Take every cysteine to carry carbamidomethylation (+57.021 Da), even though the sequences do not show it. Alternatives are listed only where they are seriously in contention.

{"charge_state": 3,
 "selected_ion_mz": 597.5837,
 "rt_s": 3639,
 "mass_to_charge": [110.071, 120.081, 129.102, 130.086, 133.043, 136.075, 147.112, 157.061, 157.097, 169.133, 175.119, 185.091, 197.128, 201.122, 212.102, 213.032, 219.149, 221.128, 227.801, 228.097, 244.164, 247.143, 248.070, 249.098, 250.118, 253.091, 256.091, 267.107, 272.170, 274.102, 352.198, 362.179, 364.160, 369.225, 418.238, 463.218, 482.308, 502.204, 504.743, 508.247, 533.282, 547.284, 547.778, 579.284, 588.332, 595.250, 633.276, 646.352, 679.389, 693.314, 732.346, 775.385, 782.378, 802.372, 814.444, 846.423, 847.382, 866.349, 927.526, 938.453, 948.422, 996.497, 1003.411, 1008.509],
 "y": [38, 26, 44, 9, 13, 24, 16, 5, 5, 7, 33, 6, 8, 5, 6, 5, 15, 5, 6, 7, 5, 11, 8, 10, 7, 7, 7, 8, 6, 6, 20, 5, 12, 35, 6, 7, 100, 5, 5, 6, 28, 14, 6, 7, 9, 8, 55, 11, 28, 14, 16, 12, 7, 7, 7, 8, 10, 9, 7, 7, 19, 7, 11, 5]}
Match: SCASPVWHCDQVCGK
Confidence: 0.90
Molecular formula: C73H111N23O24S3
Error: -2.3 ppm
Matched intensity: 22%
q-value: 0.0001
Organism: Mus musculus
Measured neutral mass: 1789.729 Da
Order not shown by the fragments: S1-C2, A3-S4, P5-V6, C9-V12, C13-G14
Assigned peaks: 110.071 Imm-H, 129.102 y(1)-H2O, 130.086 y(1)-NH3, 133.043 Imm-C(cam), 147.112 y(1), 248.070 b(2), 364.160 y(3), 502.204 y(8)++, 595.250 y(9)++, 693.314 y(11)++, 866.349 y(7), 1003.411 y(8)

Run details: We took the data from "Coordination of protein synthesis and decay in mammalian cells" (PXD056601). Derived from Mus musculus. Digestion of the proteins employed trypsin. The spectra come from Orbitrap Exploris 480, and fragmentation was by HCD.